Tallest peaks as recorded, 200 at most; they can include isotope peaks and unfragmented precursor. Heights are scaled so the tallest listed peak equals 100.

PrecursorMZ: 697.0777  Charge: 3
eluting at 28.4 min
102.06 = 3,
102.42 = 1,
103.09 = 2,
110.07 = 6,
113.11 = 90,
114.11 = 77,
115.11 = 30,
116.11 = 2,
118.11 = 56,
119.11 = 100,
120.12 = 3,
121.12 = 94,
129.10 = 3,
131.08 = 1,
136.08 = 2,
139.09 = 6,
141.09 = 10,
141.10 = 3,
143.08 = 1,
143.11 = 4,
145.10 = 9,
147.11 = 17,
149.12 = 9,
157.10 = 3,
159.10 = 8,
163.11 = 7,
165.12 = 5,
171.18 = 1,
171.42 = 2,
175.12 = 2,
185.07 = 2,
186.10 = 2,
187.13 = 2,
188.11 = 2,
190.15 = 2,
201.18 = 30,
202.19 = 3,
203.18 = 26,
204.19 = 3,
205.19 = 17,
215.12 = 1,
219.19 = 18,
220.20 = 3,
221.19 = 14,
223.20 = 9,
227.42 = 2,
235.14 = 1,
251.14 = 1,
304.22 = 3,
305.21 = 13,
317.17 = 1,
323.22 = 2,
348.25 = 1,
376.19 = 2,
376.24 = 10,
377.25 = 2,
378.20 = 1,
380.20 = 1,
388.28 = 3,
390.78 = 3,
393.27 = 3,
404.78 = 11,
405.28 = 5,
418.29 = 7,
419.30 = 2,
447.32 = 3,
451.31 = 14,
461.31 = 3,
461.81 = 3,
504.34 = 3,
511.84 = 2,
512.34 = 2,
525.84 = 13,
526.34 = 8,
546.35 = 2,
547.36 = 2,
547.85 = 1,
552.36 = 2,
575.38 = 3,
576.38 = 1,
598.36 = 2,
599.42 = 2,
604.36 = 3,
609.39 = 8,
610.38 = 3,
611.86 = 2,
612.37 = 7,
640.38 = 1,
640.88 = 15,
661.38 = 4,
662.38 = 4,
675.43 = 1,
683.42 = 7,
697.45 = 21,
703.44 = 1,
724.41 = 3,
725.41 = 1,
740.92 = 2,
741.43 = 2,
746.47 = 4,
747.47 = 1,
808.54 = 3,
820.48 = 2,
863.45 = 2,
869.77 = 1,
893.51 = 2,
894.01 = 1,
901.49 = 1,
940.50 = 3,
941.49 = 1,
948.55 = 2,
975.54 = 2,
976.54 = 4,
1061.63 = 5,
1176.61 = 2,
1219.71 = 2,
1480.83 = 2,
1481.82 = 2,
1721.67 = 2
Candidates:
1. [iTRAQ8plex]-AK[iTRAQ8plex]IEVSEDGTK[iTRAQ8plex] (very strong, 99%)
Elemental formula: C70[13C]21H157N22[15N]3O29
Theoretical neutral mass: 2088.2195 Da
Precursor error: -3.9 ppm
Explained intensity: 60%
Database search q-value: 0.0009
Observed mass: 2088.211 Da
Residues the ladder does not order: S6-E7
Ion assignments: y1 = 451.31, y2 = 552.36, y3 = 609.39, y4 = 724.41, y6 = 940.50, b1 = 376.24, b2 = 808.54, b2(2+) = 404.78, b3(2+) = 461.31, b4(2+) = 525.84, b5(2+) = 575.38, b7(2+) = 683.42, b8 = 1480.83, b8(2+) = 740.92, b6-NH3(2+) = 610.38, a1 = 348.25, E immonium = 102.06, whole tag = 305.21, reporter = 113.11, reporter = 114.11, reporter = 115.11, reporter = 116.11, reporter = 118.11, reporter = 119.11, reporter = 120.12, reporter = 121.12, b1 iso1 = 377.25, b2(2+) iso1 = 405.28, b3(2+) iso1 = 461.81, b4(2+) iso1 = 526.34, b8(2+) iso1 = 741.43

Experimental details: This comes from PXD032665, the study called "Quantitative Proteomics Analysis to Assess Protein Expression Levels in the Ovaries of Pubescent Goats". Sample origin: Capra hircus. Conditions of this sample: strain: Anhui white goat; material: ovary; itraq mix: prepubertal and pubertal ovaries. Proteins were proteolysed with trypsin. MS instrument: Q Exactive HF.